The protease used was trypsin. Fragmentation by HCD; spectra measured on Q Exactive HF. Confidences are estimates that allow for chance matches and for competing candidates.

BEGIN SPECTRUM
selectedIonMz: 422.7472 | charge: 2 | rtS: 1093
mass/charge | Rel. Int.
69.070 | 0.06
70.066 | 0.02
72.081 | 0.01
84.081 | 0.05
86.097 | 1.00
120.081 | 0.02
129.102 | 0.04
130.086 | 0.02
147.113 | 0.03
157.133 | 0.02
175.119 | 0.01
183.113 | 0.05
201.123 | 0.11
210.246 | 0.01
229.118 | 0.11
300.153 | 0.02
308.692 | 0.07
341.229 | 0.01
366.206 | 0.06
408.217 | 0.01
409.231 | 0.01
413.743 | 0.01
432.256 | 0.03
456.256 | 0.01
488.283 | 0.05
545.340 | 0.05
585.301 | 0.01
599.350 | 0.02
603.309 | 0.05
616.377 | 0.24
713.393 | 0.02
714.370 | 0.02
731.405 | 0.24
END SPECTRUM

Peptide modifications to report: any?
Modifications to report: none.

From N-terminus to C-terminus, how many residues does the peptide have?
The peptide is 7 residues long.

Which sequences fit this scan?
IDALREK
Reliability: 95%

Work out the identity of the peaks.
K-NH3 immonium at 84.081; L/I immonium at 86.097; y1-H2O at 129.102; y1-NH3 at 130.086; y1 at 147.113; a2 at 201.123; b2 at 229.118; b3 at 300.153; y5^2 at 308.692; internal ALR at 341.229; y6^2 at 366.206; precursor-H2O^2 at 413.743; y3 at 432.256; internal DALR at 456.256; y4 at 545.340; y5-NH3 at 599.350; y5 at 616.377; y6-H2O at 713.393; y6 at 731.405

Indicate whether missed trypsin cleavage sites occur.
The sequence shows 1: after R5.

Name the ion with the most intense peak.
The annotation at m/z 86.097 is L/I immonium, which stands for the immonium ion of leucine or isoleucine.

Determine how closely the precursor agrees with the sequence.
The mass error is -1.9 ppm, as the calculated m/z is 422.7480.